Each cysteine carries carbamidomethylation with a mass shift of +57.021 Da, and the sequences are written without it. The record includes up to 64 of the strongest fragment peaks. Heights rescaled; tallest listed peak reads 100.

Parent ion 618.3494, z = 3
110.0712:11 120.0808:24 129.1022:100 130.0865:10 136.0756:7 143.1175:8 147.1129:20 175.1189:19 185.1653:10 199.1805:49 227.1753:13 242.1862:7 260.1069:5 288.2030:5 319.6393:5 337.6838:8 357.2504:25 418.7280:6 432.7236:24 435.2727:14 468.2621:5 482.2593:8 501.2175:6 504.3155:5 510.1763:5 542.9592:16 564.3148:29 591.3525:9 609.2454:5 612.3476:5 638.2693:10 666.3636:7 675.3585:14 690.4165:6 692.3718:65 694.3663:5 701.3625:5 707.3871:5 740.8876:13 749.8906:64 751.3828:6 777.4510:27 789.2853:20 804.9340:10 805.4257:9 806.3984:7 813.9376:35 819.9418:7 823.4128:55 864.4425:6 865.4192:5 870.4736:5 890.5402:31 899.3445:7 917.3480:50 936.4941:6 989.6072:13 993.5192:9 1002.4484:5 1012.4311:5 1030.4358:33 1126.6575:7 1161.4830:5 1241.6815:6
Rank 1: IIKPCN[+0.9840]HVLSVSFPIK
P(correct): 98%
Competing matches: -
PTMs: deamidation on N6
Elemental formula: C86H141N21O22S
Monoisotopic mass: 1852.0281 Da
Precursor mass error: -0.9 ppm
Share of listed intensity explained: 64%
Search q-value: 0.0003
Precursor neutral mass: 1852.026 Da
Fragment ions: 147.1129 -> y1, 357.2504 -> y3, 504.3155 -> y4, 591.3525 -> y5, 690.4165 -> y6, 777.4510 -> y7, 890.5402 -> y8, 989.6072 -> y9, 1126.6575 -> y10, 1241.6815 -> y11, 701.3625 -> y12^2+, 749.8906 -> y13^2+, 813.9376 -> y14^2+, 542.9592 -> y14^3+, 870.4736 -> y15^2+, 227.1753 -> b2, 612.3476 -> b5, 864.4425 -> b7, 432.7236 -> b7^2+, 482.2593 -> b8^2+, 675.3585 -> b12^2+, 129.1022 -> y1-H2O, 130.0865 -> y1-NH3, 242.1862 -> y2-H2O, 692.3718 -> y12-H2O^2+, 740.8876 -> y13-H2O^2+, 804.9340 -> y14-H2O^2+, 805.4257 -> y14-NH3^2+, 666.3636 -> b12-H2O^2+, 199.1805 -> a2, 510.1763 -> int. PCN[+0.9840]H, 609.2454 -> int. PCN[+0.9840]HV, 110.0712 -> imm(H), 120.0808 -> imm(F)

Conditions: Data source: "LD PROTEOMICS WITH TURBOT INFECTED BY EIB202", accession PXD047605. Organism(s): Scophthalmus maximus. Sample conditions: material: liver lipid droplets; time: 48 hours post-injection; treatment: PBS injection (control). Protease: trypsin. These are HCD spectra acquired on Q Exactive HF.